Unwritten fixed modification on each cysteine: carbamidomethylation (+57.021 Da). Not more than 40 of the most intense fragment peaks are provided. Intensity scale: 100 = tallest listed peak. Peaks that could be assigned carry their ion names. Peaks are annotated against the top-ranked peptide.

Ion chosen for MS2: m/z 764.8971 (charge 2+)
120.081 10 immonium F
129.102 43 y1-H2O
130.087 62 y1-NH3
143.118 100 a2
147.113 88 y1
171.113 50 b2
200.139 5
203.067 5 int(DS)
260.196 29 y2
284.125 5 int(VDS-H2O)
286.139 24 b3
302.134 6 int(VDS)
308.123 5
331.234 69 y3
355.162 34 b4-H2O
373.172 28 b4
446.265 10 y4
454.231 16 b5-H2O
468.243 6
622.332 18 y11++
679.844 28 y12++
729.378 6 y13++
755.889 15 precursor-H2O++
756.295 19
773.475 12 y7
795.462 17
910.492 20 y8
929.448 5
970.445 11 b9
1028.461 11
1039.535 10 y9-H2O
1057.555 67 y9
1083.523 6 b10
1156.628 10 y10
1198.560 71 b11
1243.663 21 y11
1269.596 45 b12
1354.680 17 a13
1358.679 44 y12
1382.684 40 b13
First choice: AVDSVFDTILDALK with a sodium ion in place of a proton (+21.982 Da); the site is not settled (0.90)
Species: Bacillus subtilis

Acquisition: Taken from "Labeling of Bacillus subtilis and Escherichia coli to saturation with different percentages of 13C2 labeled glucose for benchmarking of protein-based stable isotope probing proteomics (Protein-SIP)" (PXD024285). Organisms in this study: Escherichia coli and Bacillus subtilis subsp. subtilis 6051-HGW. Experimental condition: strain: ATCC 6051; material: cells; medium: Bacillus minimal medium with glucose; treatment: glucose-2-13C labeling; dose: 0% 13C2 glucose (natural abundance). Enzymatic digestion was performed using trypsin. Fragment spectra were generated by HCD and measured on Q Exactive Plus.